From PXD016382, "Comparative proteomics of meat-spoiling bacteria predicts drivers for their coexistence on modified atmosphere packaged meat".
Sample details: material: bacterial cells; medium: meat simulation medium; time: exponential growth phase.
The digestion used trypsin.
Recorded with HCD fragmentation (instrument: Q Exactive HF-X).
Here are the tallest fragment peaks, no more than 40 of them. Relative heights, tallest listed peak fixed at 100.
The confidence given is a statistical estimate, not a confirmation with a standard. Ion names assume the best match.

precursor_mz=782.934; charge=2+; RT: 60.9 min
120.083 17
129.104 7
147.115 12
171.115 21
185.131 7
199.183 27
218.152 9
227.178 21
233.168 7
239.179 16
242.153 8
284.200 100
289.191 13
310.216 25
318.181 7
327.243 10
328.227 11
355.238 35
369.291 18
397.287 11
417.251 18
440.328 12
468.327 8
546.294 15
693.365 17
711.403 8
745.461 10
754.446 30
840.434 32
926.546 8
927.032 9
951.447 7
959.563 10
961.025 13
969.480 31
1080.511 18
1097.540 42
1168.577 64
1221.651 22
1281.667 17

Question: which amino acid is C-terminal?
The residue is lysine (K).

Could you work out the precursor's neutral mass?
Neutral mass: 1563.853 Da; formula: (m/z − 1.00728) × 2.

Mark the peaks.
284.200 (b3+), 1168.577 (y10+), 1097.540 (y9+), 355.238 (int. GLLA), 840.434 (y7+), 969.480 (y8+), 199.183 (int. LL-CO), 171.115 (b2+), 227.178 (int. LL), 369.291 (a4+), 1080.511 (y9-NH3+), 417.251 (y4+), 1281.667 (y11+), 693.365 (y6+), 120.083 (F immonium), 546.294 (y5+), 289.191 (y3+), 147.115 (y1+), 440.328 (a5+), 397.287 (b4+), 218.152 (y2+), 468.327 (b5+), 129.104 (y1-H2O+), 185.131 (int. LA)

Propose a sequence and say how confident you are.
LGLLAQEFFEQAAK 0.99

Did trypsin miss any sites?
It has none.

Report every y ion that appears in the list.
y1, y2, y3, y4, y5, y6, y7, y8, y9, y10 and y11.